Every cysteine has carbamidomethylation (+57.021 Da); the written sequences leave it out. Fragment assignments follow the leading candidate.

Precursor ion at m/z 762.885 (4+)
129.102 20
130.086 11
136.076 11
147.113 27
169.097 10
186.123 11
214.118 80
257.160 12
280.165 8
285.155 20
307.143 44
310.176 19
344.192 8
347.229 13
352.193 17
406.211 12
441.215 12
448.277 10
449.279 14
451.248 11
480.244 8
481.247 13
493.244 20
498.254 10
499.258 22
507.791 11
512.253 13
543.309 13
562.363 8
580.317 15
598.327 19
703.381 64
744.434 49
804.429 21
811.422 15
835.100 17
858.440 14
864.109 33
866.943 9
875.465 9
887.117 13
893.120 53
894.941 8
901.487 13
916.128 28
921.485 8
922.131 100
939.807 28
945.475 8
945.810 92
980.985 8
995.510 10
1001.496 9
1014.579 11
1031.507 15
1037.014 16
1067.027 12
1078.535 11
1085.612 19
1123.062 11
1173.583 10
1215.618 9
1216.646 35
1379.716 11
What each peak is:
129.10 → y(1)-H2O
130.09 → y(1)-NH3
147.11 → y(1)
186.12 → a(3)
214.12 → b(3)
257.16 → a(4)
285.16 → b(4)
307.14 → y(2)
352.19 → y(6)^2+
406.21 → y(3)
480.24 → y(9)-NH3^2+
493.24 → y(4)
703.38 → y(6)
804.43 → y(7)
811.42 → y(25)^3+
835.10 → y(26)^3+
858.44 → y(8)-NH3
864.11 → y(27)^3+
866.94 → y(17)^2+
875.47 → y(8)
893.12 → y(28)^3+
922.13 → y(29)^3+
945.81 → y(30)^3+
995.51 → y(20)^2+
1001.50 → b(23)^2+
1037.01 → b(24)^2+
1078.54 → b(25)-H2O^2+
1123.06 → b(26)^2+
1173.58 → b(27)^2+
Potential peptides:
- GGVASSSAGSRAASAVSGRAWAGATATPLSVCK [0.99]
Mods: only the fixed ones; Formula: C126H210N42O44S; Monoisotopic mass: 3047.5207 Da; Backbone bonds with an ion: 17 of 32; From protein: Mediator of RNA polymerase II transcription subunit 14 (LOC113492725, A0A7E5VD27); Position in protein: 1075-1107; Species: Trichoplusia ni; Observed mass: 3047.511 Da; Order taken from the database: G1-V3, G9-A13, S14-V16, S17-G23, P28-L29

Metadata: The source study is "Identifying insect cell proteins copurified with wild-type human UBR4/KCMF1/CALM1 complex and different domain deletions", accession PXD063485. This sample is of Trichoplusia ni origin. The sample: strain: High Five cells; material: purified recombinant human UBR4/KCMF1/CALM1 complex with copurified insect proteins; extract: HisTrap affinity and size-exclusion purification. The digesting enzyme was trypsin. The mass spectrometer used was Orbitrap Exploris 480, with HCD as the fragmentation method.